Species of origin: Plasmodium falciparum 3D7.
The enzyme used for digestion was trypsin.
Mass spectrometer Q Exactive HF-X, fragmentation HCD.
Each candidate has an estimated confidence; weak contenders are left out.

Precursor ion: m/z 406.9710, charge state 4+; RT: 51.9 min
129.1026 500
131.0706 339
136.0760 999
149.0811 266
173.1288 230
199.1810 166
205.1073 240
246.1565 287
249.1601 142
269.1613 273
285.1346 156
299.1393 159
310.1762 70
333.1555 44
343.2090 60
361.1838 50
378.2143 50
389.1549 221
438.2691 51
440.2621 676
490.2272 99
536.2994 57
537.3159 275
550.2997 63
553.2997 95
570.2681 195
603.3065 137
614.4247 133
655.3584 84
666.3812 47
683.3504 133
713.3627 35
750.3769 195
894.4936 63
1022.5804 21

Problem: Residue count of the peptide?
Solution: Length: 12 residues.

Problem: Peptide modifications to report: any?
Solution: No, none.

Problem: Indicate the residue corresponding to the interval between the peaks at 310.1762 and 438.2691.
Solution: Observed 128.0929, residue mass 128.0950, matched to lysine (K).

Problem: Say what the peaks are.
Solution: 310.18 (y2 +YK); 438.27 (y3 +K); 553.30 (y4 +D); 666.38 (y5 +I); 894.49 (y7 +DL); 1022.58 (y8 +K); 129.10 (y1-H2O); 713.36 (b5-H2O); 249.16 (a2); 136.08 (immonium Y)

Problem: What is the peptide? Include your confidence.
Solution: LYYYKDLIDKYK, almost certain
Probably co-isolated: FHLDGIPPAPR/3 at m/z 407.22, with 285.13 (b2); 343.21 (y3); 440.26 (y4); 537.32 (y5); 570.27 (b5); 683.35 (b6)